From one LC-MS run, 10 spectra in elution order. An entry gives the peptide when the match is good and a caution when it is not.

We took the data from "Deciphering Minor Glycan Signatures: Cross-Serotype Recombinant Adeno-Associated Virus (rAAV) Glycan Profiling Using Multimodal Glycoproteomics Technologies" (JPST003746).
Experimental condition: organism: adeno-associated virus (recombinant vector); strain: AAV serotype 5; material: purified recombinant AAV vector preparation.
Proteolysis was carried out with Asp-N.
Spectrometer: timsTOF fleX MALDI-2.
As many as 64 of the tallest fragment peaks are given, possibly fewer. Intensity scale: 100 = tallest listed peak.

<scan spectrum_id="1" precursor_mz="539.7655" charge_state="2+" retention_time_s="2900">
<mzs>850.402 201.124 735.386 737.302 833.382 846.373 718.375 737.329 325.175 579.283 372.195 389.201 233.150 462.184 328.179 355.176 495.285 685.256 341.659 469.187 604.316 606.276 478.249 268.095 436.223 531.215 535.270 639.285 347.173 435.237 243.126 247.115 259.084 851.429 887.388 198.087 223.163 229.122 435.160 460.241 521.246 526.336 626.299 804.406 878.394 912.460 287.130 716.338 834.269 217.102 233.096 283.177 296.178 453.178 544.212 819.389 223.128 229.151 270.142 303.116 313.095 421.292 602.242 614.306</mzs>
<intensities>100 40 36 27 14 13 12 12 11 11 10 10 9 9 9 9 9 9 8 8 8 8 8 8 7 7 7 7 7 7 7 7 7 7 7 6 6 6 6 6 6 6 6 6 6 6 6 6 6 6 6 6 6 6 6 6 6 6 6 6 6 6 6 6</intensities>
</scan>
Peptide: DIDNTRMTL - 90%
Elemental formula: C43H75N13O17S
Precursor error: +3.7 ppm
Share of listed intensity explained: 36%
Backbone bonds with an ion: 3 of 8
Order not fixed by the main ion series: D1-I2, N4-M7, T8-L9
Ions assigned:
- a2, 201.124
- b2, 229.122
- y2, 233.150
- internal TRM, 389.201
- y5-NH3, 604.316
- y6, 735.386
- y7-NH3, 833.382
- b7, 846.373
- y7, 850.402

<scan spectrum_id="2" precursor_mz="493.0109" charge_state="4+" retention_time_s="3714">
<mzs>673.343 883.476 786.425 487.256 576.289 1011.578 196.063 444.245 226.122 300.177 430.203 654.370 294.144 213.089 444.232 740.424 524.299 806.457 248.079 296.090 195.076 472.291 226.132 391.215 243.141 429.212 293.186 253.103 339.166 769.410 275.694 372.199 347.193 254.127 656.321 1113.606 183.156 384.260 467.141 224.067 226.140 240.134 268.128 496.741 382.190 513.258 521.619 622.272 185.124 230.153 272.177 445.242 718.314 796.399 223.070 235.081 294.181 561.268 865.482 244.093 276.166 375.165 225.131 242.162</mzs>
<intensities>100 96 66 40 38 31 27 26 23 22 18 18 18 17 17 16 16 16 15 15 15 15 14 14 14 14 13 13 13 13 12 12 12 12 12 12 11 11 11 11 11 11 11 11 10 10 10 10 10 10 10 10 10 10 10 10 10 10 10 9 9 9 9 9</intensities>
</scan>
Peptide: DQEELNKTKPIWTRNP - 90%
Elemental formula: C86H137N25O28
Precursor error: +4.1 ppm
Share of listed intensity explained: 42%
Backbone bonds with an ion: 7 of 15
Order not fixed by the main ion series: D1-Q2, E3-K7, T13-P16
Ions assigned:
- y2-NH3, 213.089
- b2, 244.093
- internal TRN, 372.199
- b7^2, 429.212
- internal WTR, 444.232
- internal NKTK, 472.291
- y4, 487.256
- internal PIWTR, 654.370
- y5-NH3, 656.321
- y5, 673.343
- y6-NH3, 769.410
- y6, 786.425
- y7-H2O, 865.482
- y7, 883.476
- y8, 1011.578

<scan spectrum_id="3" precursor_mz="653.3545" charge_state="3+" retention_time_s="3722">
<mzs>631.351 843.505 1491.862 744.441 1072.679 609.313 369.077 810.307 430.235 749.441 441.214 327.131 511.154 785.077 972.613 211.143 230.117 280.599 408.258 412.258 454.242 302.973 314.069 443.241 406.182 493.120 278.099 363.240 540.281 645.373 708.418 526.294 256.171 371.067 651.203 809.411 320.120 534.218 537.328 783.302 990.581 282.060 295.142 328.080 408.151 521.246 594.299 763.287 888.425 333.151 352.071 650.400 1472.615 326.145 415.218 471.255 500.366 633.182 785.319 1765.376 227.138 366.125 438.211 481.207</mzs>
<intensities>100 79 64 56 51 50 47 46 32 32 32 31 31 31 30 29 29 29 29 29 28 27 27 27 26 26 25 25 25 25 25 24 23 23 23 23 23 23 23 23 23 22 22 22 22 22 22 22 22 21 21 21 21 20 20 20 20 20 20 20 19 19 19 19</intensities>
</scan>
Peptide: DGFQPNTQVKVIAATNRV - 90%
Elemental formula: C85H140N26O27
Precursor error: +1.8 ppm
Share of listed intensity explained: 15%
Backbone bonds with an ion: 5 of 17
Order not fixed by the main ion series: D1-F3, Q4-N6, T7-K10, A13-V18
Ions assigned:
- b3, 320.120
- y6, 631.351
- y12^2, 650.400
- y7, 744.441
- y8, 843.505

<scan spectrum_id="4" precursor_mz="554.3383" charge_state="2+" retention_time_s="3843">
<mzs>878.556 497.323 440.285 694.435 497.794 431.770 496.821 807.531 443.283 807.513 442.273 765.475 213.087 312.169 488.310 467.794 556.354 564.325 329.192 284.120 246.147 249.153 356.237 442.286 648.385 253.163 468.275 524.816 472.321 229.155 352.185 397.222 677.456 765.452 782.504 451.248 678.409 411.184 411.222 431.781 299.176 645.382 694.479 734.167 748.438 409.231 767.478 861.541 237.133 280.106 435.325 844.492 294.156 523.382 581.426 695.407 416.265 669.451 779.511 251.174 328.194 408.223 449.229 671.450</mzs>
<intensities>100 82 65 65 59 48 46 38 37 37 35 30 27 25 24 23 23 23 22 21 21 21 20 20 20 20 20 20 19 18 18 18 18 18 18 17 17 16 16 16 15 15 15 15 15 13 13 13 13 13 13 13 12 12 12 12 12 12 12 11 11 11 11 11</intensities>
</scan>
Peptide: DPALLRPGRL - 98%
Elemental formula: C49H86N16O13
Precursor error: +5.4 ppm
Share of listed intensity explained: 27%
Backbone bonds with an ion: 5 of 9
Order not fixed by the main ion series: L5-R6, P7-L10
Ions assigned:
- b2, 213.087
- b3, 284.120
- y3-NH3, 328.194
- y6^2, 356.237
- y4, 442.273
- y9-NH3^2, 488.310
- y9^2, 496.821
- b6-H2O, 648.385
- y6-NH3, 694.435
- y7-NH3, 807.513
- y8-NH3, 878.556

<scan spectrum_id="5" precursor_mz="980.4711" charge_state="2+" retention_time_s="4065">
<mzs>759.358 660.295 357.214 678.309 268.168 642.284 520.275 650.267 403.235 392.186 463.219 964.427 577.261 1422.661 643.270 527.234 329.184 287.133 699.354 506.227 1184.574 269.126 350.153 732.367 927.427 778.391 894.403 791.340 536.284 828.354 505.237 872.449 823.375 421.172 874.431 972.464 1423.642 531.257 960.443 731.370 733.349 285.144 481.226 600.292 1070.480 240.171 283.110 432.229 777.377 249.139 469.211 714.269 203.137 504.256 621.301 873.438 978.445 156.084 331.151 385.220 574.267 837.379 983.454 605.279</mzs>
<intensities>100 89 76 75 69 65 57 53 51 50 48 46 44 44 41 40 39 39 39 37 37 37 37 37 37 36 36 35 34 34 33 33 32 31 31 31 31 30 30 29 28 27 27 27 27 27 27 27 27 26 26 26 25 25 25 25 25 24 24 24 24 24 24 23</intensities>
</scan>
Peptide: DLYANTVLSGGTTM(ox)YPGIA - 50% or DLYANTVLSGGTTM(ox)YPGLA - 50%
The I/L forms fit the peaks equally well.
Ions assigned, taking the likeliest candidate:
- y2, 203.137
- internal PGI, 268.168
- internal ANT-H2O, 269.126
- internal ANT, 287.133
- y4, 357.214
- b3, 392.186
- b4, 463.219
- y5, 520.275
- b5, 577.261
- b6-H2O, 660.295
- b6, 678.309
- b7, 777.377
- b8-H2O, 872.449
- b8-NH3, 873.438
- y10, 983.454
- y11, 1070.480
- b14-H2O, 1422.661
- b14-NH3, 1423.642

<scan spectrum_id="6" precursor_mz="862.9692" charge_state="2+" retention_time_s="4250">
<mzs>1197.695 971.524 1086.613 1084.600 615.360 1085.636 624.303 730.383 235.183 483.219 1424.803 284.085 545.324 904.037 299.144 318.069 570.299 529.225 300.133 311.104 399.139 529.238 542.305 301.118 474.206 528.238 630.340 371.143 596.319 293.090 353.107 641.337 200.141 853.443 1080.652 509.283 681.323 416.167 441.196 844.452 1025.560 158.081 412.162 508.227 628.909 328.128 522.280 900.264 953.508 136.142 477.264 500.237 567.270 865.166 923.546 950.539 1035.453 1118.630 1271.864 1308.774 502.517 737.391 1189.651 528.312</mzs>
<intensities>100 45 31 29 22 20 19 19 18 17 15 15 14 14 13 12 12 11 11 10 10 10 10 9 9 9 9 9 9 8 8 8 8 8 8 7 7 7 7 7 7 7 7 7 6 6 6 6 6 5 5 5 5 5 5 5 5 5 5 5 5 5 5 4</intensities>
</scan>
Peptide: DNANILLQIDNARLAA - 90%
Elemental formula: C73H125N23O25
Precursor error: +1.2 ppm
Share of listed intensity explained: 42%
Backbone bonds with an ion: 6 of 15
Order not fixed by the main ion series: D1-A3, N4-I5, Q8-I9, N11-A16
Ions assigned:
- b3-NH3, 284.085
- internal NAN, 300.133
- b3, 301.118
- y9-H2O^2, 477.264
- b5, 528.238
- y6, 615.360
- b6-NH3, 624.303
- b6, 641.337
- y7, 730.383
- b7-NH3, 737.391
- y9-H2O, 953.508
- y9, 971.524
- y10, 1084.600
- y11, 1197.695
- y13, 1424.803

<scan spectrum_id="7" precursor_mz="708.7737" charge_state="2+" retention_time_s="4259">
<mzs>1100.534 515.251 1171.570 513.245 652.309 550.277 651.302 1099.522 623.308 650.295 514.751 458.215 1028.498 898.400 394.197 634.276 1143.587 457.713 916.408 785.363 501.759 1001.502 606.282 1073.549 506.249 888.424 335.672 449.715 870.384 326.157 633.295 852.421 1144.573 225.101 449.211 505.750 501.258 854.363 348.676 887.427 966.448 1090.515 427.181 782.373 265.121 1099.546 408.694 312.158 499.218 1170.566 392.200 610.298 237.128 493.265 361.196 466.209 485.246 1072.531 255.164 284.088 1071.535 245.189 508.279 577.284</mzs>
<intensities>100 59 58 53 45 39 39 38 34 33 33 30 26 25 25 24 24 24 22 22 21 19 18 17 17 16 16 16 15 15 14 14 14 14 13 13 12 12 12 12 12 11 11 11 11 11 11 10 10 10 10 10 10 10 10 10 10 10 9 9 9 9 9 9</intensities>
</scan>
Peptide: DEC[+45.9877]GAGVFMASHF - 60%
Ions assigned:
- y9, 966.448

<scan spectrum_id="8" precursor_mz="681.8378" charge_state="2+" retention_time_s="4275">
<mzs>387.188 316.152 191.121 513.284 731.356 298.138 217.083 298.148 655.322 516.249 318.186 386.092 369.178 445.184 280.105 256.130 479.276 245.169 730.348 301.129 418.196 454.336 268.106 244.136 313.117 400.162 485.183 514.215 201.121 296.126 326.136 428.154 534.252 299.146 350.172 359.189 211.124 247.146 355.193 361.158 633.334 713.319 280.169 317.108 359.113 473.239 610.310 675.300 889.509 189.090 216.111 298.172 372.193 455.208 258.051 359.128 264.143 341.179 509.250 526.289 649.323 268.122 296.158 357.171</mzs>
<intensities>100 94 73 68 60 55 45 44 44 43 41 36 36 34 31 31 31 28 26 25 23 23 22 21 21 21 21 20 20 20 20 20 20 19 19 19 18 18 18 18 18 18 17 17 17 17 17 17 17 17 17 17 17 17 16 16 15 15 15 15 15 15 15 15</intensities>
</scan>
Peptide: DTVAFVPISGWNG - 90%
Elemental formula: C63H91N15O19
Precursor error: -0.4 ppm
Share of listed intensity explained: 32%
Backbone bonds with an ion: 5 of 12
Order not fixed by the main ion series: D1-T2, P7-G13
Ions assigned:
- a2, 189.090
- b2, 217.083
- b3-H2O, 298.138
- b3, 316.152
- b4-H2O, 369.178
- b4, 387.188
- internal SGWN, 445.184
- b5-H2O, 516.249
- b5, 534.252
- b6, 633.334
- internal PISGWN, 655.322
- y7-NH3, 713.319
- y7, 730.348

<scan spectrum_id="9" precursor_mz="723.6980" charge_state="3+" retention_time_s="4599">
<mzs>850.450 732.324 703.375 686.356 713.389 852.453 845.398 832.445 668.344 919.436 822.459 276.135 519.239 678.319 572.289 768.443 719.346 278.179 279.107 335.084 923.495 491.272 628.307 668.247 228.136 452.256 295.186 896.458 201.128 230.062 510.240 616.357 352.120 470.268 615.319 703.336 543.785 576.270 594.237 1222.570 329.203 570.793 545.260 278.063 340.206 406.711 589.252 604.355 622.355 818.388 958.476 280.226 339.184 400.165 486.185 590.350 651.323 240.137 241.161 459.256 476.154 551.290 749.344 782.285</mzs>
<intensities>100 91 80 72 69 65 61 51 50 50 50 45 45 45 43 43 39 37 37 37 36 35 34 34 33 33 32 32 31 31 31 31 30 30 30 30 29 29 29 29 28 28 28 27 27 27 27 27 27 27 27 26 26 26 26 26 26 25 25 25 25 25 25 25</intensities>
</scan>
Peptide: M[+15.9949]KLNISFPATGC[+45.9877]QKLIEVD - 90%
Ions assigned:
- b2, 276.135
- internal GC[+45.9877]Q, 335.084
- internal C[+45.9877]QKL, 519.239
- b10-H2O^2, 551.290
- y10^2, 576.270
- b6, 703.375
- b7, 850.450
- y11, 1222.570

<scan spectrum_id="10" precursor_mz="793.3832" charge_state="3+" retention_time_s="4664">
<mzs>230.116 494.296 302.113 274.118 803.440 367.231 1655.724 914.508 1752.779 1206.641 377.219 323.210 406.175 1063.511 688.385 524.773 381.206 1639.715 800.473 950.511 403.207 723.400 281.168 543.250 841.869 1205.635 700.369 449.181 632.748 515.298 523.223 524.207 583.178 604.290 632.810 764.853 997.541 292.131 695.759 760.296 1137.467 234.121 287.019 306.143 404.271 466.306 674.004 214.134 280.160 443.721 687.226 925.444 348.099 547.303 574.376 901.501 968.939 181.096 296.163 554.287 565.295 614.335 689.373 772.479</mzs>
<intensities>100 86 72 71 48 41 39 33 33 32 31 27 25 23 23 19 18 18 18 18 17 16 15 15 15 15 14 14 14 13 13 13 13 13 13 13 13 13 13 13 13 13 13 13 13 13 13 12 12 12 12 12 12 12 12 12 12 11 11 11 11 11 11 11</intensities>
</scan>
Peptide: DWC[+45.9877]PTGFKVGINYQPPTVVPGG - 60%
Ions assigned:
- y3, 230.116
- a2, 274.118
- b2, 302.113
- internal TGF, 306.143
- internal PPTVV, 494.296
- y8, 723.400
- b10, 1137.467
- b14, 1655.724
- b15, 1752.779